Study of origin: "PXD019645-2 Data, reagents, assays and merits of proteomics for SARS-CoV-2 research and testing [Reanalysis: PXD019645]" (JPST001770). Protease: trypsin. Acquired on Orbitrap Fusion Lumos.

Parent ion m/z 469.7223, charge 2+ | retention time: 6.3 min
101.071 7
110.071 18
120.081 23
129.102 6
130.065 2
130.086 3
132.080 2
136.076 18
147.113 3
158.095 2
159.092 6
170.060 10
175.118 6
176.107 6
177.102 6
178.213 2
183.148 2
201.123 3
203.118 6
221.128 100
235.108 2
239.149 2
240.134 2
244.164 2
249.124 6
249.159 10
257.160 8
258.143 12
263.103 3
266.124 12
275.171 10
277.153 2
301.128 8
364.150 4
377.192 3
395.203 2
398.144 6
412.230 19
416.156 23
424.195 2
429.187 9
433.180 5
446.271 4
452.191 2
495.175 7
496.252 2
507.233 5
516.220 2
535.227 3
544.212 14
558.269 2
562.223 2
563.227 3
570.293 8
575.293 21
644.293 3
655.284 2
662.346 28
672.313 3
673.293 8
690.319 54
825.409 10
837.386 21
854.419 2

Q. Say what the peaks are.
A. 175.118 (y1), 575.293 (y4), 690.319 (y5), 837.386 (y6), 249.124 (b2), 364.150 (b3), 558.269 (y4-NH3), 672.313 (y5-H2O), 673.293 (y5-NH3), 221.128 (a2), 235.108 (int FD-CO), 263.103 (int FD), 120.081 (imm F), 159.092 (imm W)

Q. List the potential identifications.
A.
#1 TFDDVWR | 95%

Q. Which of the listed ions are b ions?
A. b2 and b3.

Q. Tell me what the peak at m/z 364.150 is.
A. The ion b3 gives the peak at m/z 364.150; it corresponds to the first 3 residues (TFD), charge 1+.